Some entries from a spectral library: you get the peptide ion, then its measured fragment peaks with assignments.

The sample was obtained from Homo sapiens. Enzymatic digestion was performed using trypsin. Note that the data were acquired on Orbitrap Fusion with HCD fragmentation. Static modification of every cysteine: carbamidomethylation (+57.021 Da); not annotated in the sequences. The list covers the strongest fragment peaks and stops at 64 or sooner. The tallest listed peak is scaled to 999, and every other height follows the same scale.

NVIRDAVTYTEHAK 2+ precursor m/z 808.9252
110.0711 (999) [Imm-H],
129.1021 (750) [y1-H2O],
1262.6353 (616) [b11],
173.4933 (511),
355.2086 (217) [y3],
173.4843 (210),
700.3504 (190) [b12++],
1234.6406 (188) [a11],
186.1233 (165) [a2],
768.4361 (126) [b7],
218.1496 (122) [y2],
869.4842 (118) [b8],
209.1033 (115) [internal-HA],
147.1126 (110) [y1],
136.0755 (109) [Imm-Y],
130.0860 (109) [y1-NH3],
214.1184 (109) [b2],
686.3549 (101),
1032.5450 (98) [b9],
152.0567 (97),
128.0704 (95),
735.8698 (91) [b13++],
800.4152 (90) [precursor-NH3++],
110.0673 (72),
799.9202 (69) [precursor-H2O++],
1133.6013 (64) [b10],
560.2717 (61),
102.0549 (58) [Imm-E],
1218.6136 (58),
129.0974 (56),
933.4272 (55),
347.1341 (54),
558.2977 (54) [b10-H2O++],
667.8785 (52),
326.3273 (50),
645.7468 (49),
719.9398 (49),
1084.4470 (49),
267.1100 (48) [internal-EH],
112.0506 (47),
141.1022 (47),
661.2005 (47),
349.1760 (46),
129.0656 (46),
220.7059 (46),
171.1125 (45) [internal-AV],
276.2762 (45),
227.0656 (45),
261.9250 (44),
169.0969 (44),
226.1198 (44),
230.0808 (43),
371.9059 (43),
231.0977 (42) [internal-TE],
165.9328 (41),
214.6772 (40),
242.1852 (40),
173.0935 (36),
147.2221 (36),
147.0719 (36),
138.0666 (35),
102.5898 (34),
106.4134 (29),
132.0566 (29)
Confidence: near certain

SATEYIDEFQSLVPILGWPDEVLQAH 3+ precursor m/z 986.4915
173.4859 (999),
908.4470 (898) [y8],
183.1493 (843) [internal-PI-CO],
159.0917 (787) [Imm-W],
120.0808 (581) [Imm-F],
211.1443 (539) [internal-PI],
909.4619 (507),
441.1990 (332) [internal-PDEV],
539.3340 (316),
156.0769 (315) [y1],
173.4954 (307),
112.0506 (302),
136.0757 (298) [Imm-Y],
567.3286 (267) [y5],
1151.5460 (256) [y10],
324.2280 (239) [internal-PIL],
468.2558 (236) [y4],
342.1290 (236) [internal-PDE],
554.2839 (233) [internal-PDEVL],
753.3782 (216),
381.2487 (205) [internal-PILG],
682.3401 (187) [internal-PDEVLQ],
276.1341 (182) [internal-FQ],
231.0967 (177) [internal-TE],
147.1013 (175),
152.0565 (173),
1264.6274 (170) [y11],
1475.7743 (170) [y13 isotope],
227.1141 (170) [y2],
355.1718 (165) [y3],
245.0766 (165) [internal-DE],
534.2178 (159) [b5-H2O],
371.1558 (157) [b4-H2O],
338.1461 (154) [y3-NH3],
201.1234 (151) [internal-SL],
213.0870 (144) [internal-PD],
136.0617 (143),
110.0711 (137) [Imm-H],
552.2291 (136) [b5],
1254.5385 (132),
242.1133 (128) [b3-H2O],
696.3694 (126) [y6],
1474.7705 (125) [y13],
647.3039 (123) [b6-H2O],
129.1019 (123),
226.1187 (120) [y4-NH3++],
780.3430 (116) [b7],
874.4111 (111),
101.0707 (111) [Imm-Q],
131.0703 (108),
891.3705 (107) [b8-H2O],
131.0814 (106) [a2],
197.1285 (104) [internal-VP],
203.1025 (104) [internal-TE-CO],
358.1601 (103) [internal-IDE],
520.2034 (101) [internal-DEFQ],
394.1603 (99) [internal-TEY],
454.7268 (99) [y8++],
242.1494 (99) [internal-LQ],
665.3199 (99) [b6],
200.1031 (98) [internal-QA],
147.0763 (98),
260.1230 (97) [b3],
277.1180 (97) [internal-EF]
Confidence: near certain

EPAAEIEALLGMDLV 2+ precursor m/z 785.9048
173.4899 (999),
924.4673 (759) [b9],
112.0505 (645),
152.0568 (592),
811.3846 (543) [b8],
304.0958 (519) [internal-GMD],
215.1391 (472),
120.0809 (447),
417.1805 (413) [internal-LGMD],
201.1237 (325),
793.3746 (311) [b8-H2O],
1094.5728 (302) [b11],
480.2088 (296) [b5-H2O],
722.3376 (285) [b7-H2O],
682.3444 (247),
611.3073 (225) [b6],
183.1496 (217),
906.4631 (213) [b9-H2O],
231.1708 (207) [y2],
593.2974 (205) [b6-H2O],
740.3482 (201) [b7],
147.1018 (194),
136.0759 (191),
462.7387 (185),
229.1190 (183),
136.0620 (183),
751.3928 (179),
369.1787 (178) [b4],
1037.5557 (178) [b10],
129.1024 (177),
159.0920 (167),
123.0805 (162),
795.4257 (159),
104.0530 (151) [Imm-M],
161.0746 (142),
498.2217 (142) [b5],
263.1396 (137),
169.0862 (136),
247.0751 (134),
530.2646 (131),
910.5176 (129),
876.4642 (126),
456.2304 (123),
482.2607 (119) [internal-PAAEI],
644.2068 (119),
764.8759 (118),
351.1674 (113) [b4-H2O],
171.1133 (111),
113.0598 (111),
896.4741 (104) [a9],
205.0975 (101),
389.1855 (94),
143.1177 (93),
765.1407 (92),
556.2966 (92),
1027.1063 (91),
306.0494 (89),
179.1073 (87),
720.1702 (84),
606.7891 (84),
109.0649 (83),
139.0753 (82),
730.6201 (81),
131.0701 (80)
Confidence: near certain

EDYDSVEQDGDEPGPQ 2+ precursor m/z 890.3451
398.2032 (999) [y4],
244.1291 (475) [y2],
112.0506 (223),
301.1505 (159) [y3],
152.0567 (138),
644.2662 (107),
136.0618 (106),
964.4634 (87),
173.4939 (79),
173.4843 (79),
592.1887 (67) [b5-H2O],
758.3218 (62),
691.2567 (60) [b6-H2O],
147.0763 (56) [y1],
136.0755 (56) [Imm-Y],
505.1575 (49) [b4-H2O],
709.2681 (47) [b6],
245.0770 (46) [b2],
574.1772 (46),
284.1237 (45) [y3-NH3],
814.3196 (45) [y8],
693.7993 (42),
523.1683 (39) [b4],
127.0867 (39) [internal-PG-CO],
401.2150 (38),
610.1988 (36) [b5],
838.3135 (36) [b7],
1071.4246 (35) [y10],
390.1289 (34) [b3-H2O],
279.0974 (34) [internal-DY],
227.1023 (34) [y2-NH3],
199.1804 (33),
306.0481 (33),
673.2454 (33),
527.1725 (32),
820.2994 (32) [b7-H2O],
545.1851 (32),
330.0594 (32),
380.1925 (31) [y4-H2O],
942.3831 (30) [y9],
155.0813 (29) [internal-PG],
413.1657 (29),
527.2450 (27) [y5],
312.0494 (25),
663.2645 (24),
259.0930 (24),
681.2866 (24) [y7-H2O],
799.8340 (24),
227.0661 (23) [b2-H2O],
102.0549 (23) [a1],
562.2141 (22),
1509.6547 (21),
776.3372 (20),
656.2169 (20),
500.2818 (19),
509.2360 (19) [y5-H2O],
231.0972 (18),
381.1768 (18) [y4-NH3],
528.1580 (18),
546.2012 (18),
1287.5187 (18),
674.2338 (18),
267.1339 (18),
394.1247 (17) [internal-DYD]
Confidence: near certain